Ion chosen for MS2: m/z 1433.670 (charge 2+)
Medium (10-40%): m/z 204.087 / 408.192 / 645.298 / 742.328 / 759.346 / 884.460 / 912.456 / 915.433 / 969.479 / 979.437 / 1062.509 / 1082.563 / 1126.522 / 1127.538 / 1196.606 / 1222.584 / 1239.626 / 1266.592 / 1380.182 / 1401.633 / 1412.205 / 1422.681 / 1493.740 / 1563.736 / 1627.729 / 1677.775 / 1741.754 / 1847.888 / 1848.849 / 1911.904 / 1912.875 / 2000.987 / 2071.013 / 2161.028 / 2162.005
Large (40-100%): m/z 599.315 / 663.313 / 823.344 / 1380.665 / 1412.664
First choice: no peptide assigned

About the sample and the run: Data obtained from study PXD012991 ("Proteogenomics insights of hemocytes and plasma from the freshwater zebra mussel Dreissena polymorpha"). The sample is from Dreissena polymorpha. Enzymatic digestion was performed using trypsin. Note that the instrument was Q Exactive.